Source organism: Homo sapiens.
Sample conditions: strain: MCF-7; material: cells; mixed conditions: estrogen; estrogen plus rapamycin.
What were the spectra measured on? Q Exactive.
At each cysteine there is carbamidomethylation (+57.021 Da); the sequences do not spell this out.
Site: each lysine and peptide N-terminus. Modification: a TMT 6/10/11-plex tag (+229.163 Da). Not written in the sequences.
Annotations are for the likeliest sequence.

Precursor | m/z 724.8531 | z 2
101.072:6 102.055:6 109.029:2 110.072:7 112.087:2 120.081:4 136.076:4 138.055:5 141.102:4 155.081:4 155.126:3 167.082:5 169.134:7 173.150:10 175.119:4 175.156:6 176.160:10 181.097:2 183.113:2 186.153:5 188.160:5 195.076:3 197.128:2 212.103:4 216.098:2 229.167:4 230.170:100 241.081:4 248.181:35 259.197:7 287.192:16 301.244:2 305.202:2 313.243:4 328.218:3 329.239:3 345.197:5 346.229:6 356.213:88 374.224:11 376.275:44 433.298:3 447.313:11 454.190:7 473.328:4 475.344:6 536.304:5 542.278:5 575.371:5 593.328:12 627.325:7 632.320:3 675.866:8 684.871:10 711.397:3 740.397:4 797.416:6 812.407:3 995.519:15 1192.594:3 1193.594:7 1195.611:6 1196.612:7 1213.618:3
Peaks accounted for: 376.275 is y1 +K | 536.304 is y2 +C | 593.328 is y3 +G | 740.397 is y4 +F | 797.416 is y5 +G | 995.519 is y7 +PT | 287.192 is b1 +G | 454.190 is b2 +S[Phospho] | 356.213 is b2-98 | 259.197 is a1 | 675.866 is precursor-98^2+ | 120.081 is imm. F | 230.170 is whole tag
Assignment: GS[Phospho]PTGFGCK
Estimated probability: 0.99
Modifications: phosphorylation on S2
Calculated monoisotopic mass: 1447.6936 Da
Precursor mass error: -1.4 ppm
Intensity explained: 53%
Bonds covered: 7 of 8
Source protein: Trans-acting T-cell-specific transcription factor GATA-3 (GATA3, P23771)
Protein's organism: Homo sapiens
Neutral mass: 1447.692 Da
Residues the ladder does not order: P3-T4